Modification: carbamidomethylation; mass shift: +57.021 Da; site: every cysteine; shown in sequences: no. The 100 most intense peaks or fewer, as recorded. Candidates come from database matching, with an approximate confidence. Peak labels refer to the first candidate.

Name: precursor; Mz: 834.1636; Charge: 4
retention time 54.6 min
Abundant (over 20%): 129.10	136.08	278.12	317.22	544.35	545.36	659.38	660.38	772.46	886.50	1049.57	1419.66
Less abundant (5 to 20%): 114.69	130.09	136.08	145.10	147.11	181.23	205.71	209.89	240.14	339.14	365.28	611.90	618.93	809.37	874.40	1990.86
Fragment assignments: 147.11 = y1 +K, 317.22 = y3 +GI, 544.35 = y5 +NI, 659.38 = y6 +N[Deamidated], 772.46 = y7 +I, 886.50 = y8 +N, 1049.57 = y9 +Y, 129.10 = y1-H2O, 130.09 = y1-NH3, 278.12 = int(YN), 136.08 = imm(Y), 545.36 = y5 iso1, 660.38 = y6 iso1
Call: YGYNAGEATHHAVDSAVNVGVTAYNIN[Deamidated]NIGIK
Certainty: weak, 55%
Other contenders: something unlisted, weak, 45%
Neutral mass: 3332.625 Da

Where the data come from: Derived from Homo sapiens. Proteolytic enzyme: trypsin. Dissociation method: HCD.